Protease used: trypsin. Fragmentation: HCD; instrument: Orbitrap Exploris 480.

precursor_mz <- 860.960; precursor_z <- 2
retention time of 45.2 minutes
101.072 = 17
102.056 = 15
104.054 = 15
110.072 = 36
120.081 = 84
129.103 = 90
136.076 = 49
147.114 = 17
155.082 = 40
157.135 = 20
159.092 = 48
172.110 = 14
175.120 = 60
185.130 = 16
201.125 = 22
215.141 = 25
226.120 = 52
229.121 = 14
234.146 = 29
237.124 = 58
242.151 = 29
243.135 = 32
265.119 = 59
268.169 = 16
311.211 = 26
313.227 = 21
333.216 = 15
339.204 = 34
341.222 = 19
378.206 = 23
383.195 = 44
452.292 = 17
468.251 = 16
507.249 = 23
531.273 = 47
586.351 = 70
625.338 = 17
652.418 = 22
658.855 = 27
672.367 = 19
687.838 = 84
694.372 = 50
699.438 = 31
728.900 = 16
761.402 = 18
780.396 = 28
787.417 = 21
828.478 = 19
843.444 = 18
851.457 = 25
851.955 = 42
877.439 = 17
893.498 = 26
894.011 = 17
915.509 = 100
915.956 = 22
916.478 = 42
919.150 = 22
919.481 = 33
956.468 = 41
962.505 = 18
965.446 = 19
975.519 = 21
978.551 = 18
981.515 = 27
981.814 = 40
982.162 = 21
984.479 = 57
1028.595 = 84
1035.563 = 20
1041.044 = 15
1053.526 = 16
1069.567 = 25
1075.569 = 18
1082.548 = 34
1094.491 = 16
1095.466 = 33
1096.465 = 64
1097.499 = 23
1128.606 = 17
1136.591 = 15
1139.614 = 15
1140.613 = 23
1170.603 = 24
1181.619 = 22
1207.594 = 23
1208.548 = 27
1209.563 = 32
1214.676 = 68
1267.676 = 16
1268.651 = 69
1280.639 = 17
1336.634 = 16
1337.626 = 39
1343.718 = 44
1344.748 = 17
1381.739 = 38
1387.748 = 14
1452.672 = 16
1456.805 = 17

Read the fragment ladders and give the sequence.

The precursor at m/z 860.960, charge 2+, has a neutral mass of 1719.905 Da.

In the y series, reading runs from the C-terminus and begins at water plus a proton (19.018):
y1 147.114: +128.096 = K
y ion 586.351: +439.237 = an unassigned stretch
y ion 699.438: +113.087 = L/I
y ion 828.478: +129.040 = E
y ion 915.509: +87.031 = S
y ion 1028.595: +113.086 = L/I
y ion 1214.676: +186.081 = W
y ion 1343.718: +129.042 = E
y ion 1456.805: +113.087 = L/I
Going from the last y ion to the whole peptide (MH+): 264.11 = a gap (could be T + Y, in either order)

Start at 1.007 (a proton) and follow the b series from the N-terminus:
b2 265.119: +264.112 = a gap (could be T + Y, in either order)
b3 378.206: +113.087 = L/I
b4 507.249: +129.043 = E

These singly charged ions give only part of the sequence: (264.112 Da)LEWLSEL(439.237 Da)K. Any L could be I.

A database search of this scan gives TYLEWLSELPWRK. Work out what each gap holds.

The gap of 264.112 is TY, calculated 264.111.
The gap of 439.237 is PWR, calculated 439.233.
The peptide's calculated mass is 1719.898 Da.

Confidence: 99%
Peaks accounted for: 147.114 [y1], 586.351 [y4], 699.438 [y5], 828.478 [y6], 915.509 [y7], 1028.595 [y8], 1214.676 [y9], 1343.718 [y10], 672.367 [y10++], 1456.805 [y11], 728.900 [y11++], 265.119 [b2], 378.206 [b3], 507.249 [b4], 129.103 [y1-H2O], 237.124 [a2], 851.955 [precursor-H2O++], 102.056 [immonium E], 136.076 [immonium Y], 159.092 [immonium W]